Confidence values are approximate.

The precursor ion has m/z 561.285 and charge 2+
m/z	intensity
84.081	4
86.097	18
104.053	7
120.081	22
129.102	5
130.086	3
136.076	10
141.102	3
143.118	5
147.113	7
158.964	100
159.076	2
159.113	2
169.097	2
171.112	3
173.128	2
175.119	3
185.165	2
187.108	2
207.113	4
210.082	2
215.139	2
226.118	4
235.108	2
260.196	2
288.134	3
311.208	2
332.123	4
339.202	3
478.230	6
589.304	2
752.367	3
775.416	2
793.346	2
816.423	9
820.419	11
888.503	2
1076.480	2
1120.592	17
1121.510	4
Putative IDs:
* GIMPQIDYGK, high
Modifications: none; Elemental formula: C50H80N12O15S; Calculated monoisotopic mass: 1120.5587 Da; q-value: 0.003; Observed mass: 1120.555 Da; Residues whose order the peaks leave open: G1-I2, P4-G9
Fragment matches: 84.081 [immonium K-NH3], 86.097 [immonium L/I], 104.053 [immonium M], 129.102 [y1-H2O], 130.086 [y1-NH3], 136.076 [immonium Y], 143.118 [a2], 147.113 [y1], 171.112 [b2], 187.108 [y2-NH3], 339.202 [int. PQI], 820.419 [y7]

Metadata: Biological source: Candidatus Nitrosocaldus cavascurensis. Sample conditions: material: cell membrane fraction; medium: freshwater medium with 1 mM ammonium chloride and 1 mM pyruvate; setting: bioreactor batch culture at 68 °C, pH 7.0; extract: n-dodecyl-beta-D-maltoside solubilized membrane proteins, blue-native PAGE gel bands. Protein cleavage by trypsin. Spectra from Q Exactive HF. Note that fragments of known charge are reported as if singly charged.